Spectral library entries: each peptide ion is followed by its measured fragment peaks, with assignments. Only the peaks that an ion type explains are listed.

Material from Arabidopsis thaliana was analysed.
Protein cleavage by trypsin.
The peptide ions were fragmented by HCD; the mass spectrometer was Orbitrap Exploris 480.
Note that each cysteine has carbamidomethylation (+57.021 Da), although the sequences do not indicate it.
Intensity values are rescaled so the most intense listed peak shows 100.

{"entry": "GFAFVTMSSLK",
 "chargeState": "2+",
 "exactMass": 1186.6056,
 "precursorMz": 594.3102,
 "peaks": [[129.102, 100, "y(1)-H2O"], [120.080, 57, "immonium F"], [177.102, 56, "a(2)"], [205.097, 39, "b(2)"], [765.414, 30, "y(7)"], [666.349, 27, "y(6)"], [276.133, 20, "b(3)"], [912.490, 18, "y(8)"], [983.521, 15, "y(9)"], [147.112, 15, "y(1)"], [130.086, 12, "y(1)-NH3"], [565.302, 11, "y(5)"], [260.196, 7, "y(2)"], [434.258, 5, "y(4)"]]}
Certainty: secure, 99%

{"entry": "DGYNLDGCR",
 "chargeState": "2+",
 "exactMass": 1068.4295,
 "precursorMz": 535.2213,
 "peaks": [[136.075, 100, "immonium Y"], [734.323, 36, "y(6)"], [392.170, 29, "y(3)"], [507.196, 27, "y(4)"], [620.280, 19, "y(5)"], [175.118, 7, "y(1)"], [278.113, 5, "int. YN"], [173.055, 4, "b(2)"], [336.118, 4, "b(3)"], [145.061, 3, "a(2)"], [897.386, 3, "y(7)"], [200.138, 2, "int. NL-CO"], [318.111, 2, "b(3)-H2O"], [490.166, 2, "y(4)-NH3"], [450.161, 2, "b(4)"], [375.148, 2, "y(3)-NH3"], [133.043, 2, "immonium C(cam)"], [158.092, 2, "y(1)-NH3"], [218.060, 2, "int. GC"], [228.135, 1, "int. NL"]]}
Certainty: secure, 99%

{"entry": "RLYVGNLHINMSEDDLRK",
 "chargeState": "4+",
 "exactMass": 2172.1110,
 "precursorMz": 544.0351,
 "peaks": [[590.833, 100, "b(10)++"], [477.270, 45, "b(8)++"], [136.075, 42, "immonium Y"], [646.354, 38, "y(5)"], [816.474, 38, "b(7)"], [416.298, 32, "y(3)"], [703.388, 29, "b(6)"], [129.102, 28, "y(1)-H2O"], [533.812, 25, "b(9)++"], [775.391, 22, "y(6)"], [147.113, 21, "y(1)"], [862.438, 19, "y(7)"], [532.328, 19, "b(4)"], [788.479, 18, "a(7)"], [531.320, 17, "y(4)"], [690.872, 16, "b(12)-H2O++"], [656.354, 16, "b(11)++"], [208.652, 16, "y(3)++"], [130.086, 15, "y(1)-NH3"], [582.322, 13, "b(10)-NH3++"], [433.256, 13, "b(3)"], [757.387, 12, "y(6)-H2O"], [251.149, 11, "int. LH"], [589.341, 11, "b(5)"], [223.154, 11, "int. LH-CO"], [691.362, 10, "b(12)-NH3++"], [379.199, 10, "y(6)-H2O++"], [266.165, 9, "y(4)++"], [679.334, 9, "y(11)++"], [554.266, 9, "y(9)++"], [953.534, 9, "b(8)"], [217.081, 8, "int. SE"], [699.870, 8, "b(12)++"], [993.455, 8, "y(8)"]]}
Certainty: secure, 99%

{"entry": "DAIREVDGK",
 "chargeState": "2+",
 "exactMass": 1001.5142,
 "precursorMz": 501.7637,
 "peaks": [[799.394, 100, "b(7)"], [204.134, 99, "y(2)"], [129.102, 68, "y(1)-H2O"], [147.112, 37, "y(1)"], [130.086, 29, "y(1)-NH3"], [684.365, 23, "b(6)"], [444.251, 23, "y(8)++"], [856.413, 22, "b(8)"], [186.124, 21, "y(2)-H2O"], [159.076, 17, "a(2)"], [492.760, 12, "precursor-H2O++"], [187.072, 11, "b(2)"], [319.163, 11, "y(3)"], [585.297, 10, "b(5)"], [187.107, 10, "y(2)-NH3"], [703.363, 6, "y(6)"], [656.373, 6, "a(6)"], [816.462, 5, "y(7)"], [129.113, 5, "immonium R"], [782.373, 4, "b(7)-NH3"]]}
Certainty: secure, 99%

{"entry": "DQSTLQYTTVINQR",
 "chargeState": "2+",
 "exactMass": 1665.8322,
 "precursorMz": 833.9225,
 "peaks": [[994.530, 100, "y(8)"], [1122.588, 92, "y(9)"], [244.093, 78, "b(2)"], [831.466, 77, "y(7)"], [414.160, 44, "b(4)-H2O"], [530.302, 42, "y(4)"], [1235.670, 34, "y(10)"], [730.419, 34, "y(6)"], [417.219, 29, "y(3)"], [313.113, 24, "b(3)-H2O"], [629.373, 24, "y(5)"], [1423.747, 21, "y(12)"], [175.118, 18, "y(1)"], [527.242, 16, "b(5)-H2O"], [1105.552, 16, "y(9)-NH3"], [1336.728, 14, "y(11)"], [242.150, 12, "int. LQ"], [331.125, 12, "b(3)"], [227.065, 10, "b(2)-NH3"], [400.193, 9, "y(3)-NH3"], [303.177, 8, "y(2)"], [226.082, 8, "b(2)-H2O"], [545.258, 7, "b(5)"], [136.075, 6, "immonium Y"], [216.099, 6, "a(2)"], [171.076, 6, "int. ST-H2O"], [432.170, 6, "b(4)"], [1104.573, 6, "y(9)-H2O"], [814.434, 5, "y(7)-NH3"], [189.086, 5, "int. ST"], [215.139, 5, "int. TL"], [673.308, 5, "b(6)"], [201.123, 4, "int. TV"], [292.128, 4, "int. QY"], [343.200, 4, "int. TLQ"]]}
Certainty: secure, 99%